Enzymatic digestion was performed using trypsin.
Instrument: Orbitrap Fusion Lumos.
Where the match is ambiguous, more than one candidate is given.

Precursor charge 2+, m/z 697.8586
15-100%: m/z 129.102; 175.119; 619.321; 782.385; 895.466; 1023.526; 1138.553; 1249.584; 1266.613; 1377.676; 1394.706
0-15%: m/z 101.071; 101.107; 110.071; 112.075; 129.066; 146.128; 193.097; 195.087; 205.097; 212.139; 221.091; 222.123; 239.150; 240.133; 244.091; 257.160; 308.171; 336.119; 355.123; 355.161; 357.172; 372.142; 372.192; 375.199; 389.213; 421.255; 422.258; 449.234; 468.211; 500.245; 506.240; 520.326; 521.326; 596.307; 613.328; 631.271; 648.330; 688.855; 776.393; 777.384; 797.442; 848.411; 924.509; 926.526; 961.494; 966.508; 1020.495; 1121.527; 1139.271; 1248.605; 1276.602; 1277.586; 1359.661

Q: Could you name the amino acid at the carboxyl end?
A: Arginine, symbol R.

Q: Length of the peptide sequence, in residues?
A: It contains 12 residues.

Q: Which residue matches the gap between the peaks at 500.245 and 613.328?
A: The gap comes to 113.083. The residue that fits is leucine or isoleucine (L/I), residue mass 113.084.

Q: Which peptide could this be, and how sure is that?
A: KQDGALYLMAER (prob. 99%)

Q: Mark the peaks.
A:
175.119,y1
375.199,y3
506.240,y4
619.321,y5
782.385,y6
895.466,y7
966.508,y8
1023.526,y9
1138.553,y10
1266.613,y11
257.160,b2
500.245,b5
613.328,b6
776.393,b7
1121.527,y10-NH3
1248.605,y11-H2O
1249.584,y11-NH3
239.150,b2-H2O
240.133,b2-NH3
355.161,b3-NH3
596.307,b6-NH3
101.107,a1
688.855,parent-H2O++
1394.706,parent
129.066,int(GA)
244.091,int(QD)
101.071,Imm-Q